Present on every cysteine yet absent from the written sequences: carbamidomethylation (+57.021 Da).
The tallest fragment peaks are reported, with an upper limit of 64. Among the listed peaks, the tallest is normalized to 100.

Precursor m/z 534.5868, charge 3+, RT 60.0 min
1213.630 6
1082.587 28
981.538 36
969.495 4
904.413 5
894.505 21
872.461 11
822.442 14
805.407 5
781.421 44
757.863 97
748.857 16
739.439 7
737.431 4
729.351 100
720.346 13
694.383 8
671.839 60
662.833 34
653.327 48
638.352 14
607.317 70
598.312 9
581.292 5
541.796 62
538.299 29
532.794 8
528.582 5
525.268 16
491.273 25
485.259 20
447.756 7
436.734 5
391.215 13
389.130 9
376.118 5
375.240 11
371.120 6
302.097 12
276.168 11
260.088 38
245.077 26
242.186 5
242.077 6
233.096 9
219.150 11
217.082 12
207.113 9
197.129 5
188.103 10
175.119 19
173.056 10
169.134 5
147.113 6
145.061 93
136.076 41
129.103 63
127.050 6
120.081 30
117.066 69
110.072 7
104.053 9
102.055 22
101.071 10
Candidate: SGDEMTSLKDYVTR (0.99)
Monoisotopic mass: 1600.7403 Da; Precursor error: -1.1 ppm; Neutral mass: 1600.739 Da
Peaks accounted for: imm. E 102.055; imm. M 104.053; a2 117.066; b2-18 127.050; imm. Y 136.076; b2 145.061; internal GD 173.056; y1 175.119; internal DE-28 217.082; internal MT 233.096; b3-18 242.077; internal LK 242.186; internal DE 245.077; b3 260.088; y2 276.168; internal GDE 302.097; b4-18 371.120; y3 375.240; internal DEM 376.118; b4 389.130; y6^2 391.215; y7^2 447.756; y8^2 491.273; parent-18^3 528.582; y9-18^2 532.794; y4 538.299; y9^2 541.796; y10-18^2 598.312; y10^2 607.317; y5 653.327; y11-18^2 662.833; y11^2 671.839; y12-18^2 720.346; y12^2 729.351; y13-18^2 748.857; y13^2 757.863; y6 781.421; y7 894.505; y8 981.538; y9 1082.587; y10 1213.630

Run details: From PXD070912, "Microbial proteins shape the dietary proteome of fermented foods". The sample: material: tempeh; extract: SDS lysate, S-Trap tryptic peptides. Digestion enzyme: trypsin. The instrument in this experiment was Orbitrap Exploris 480; ions were fragmented by HCD.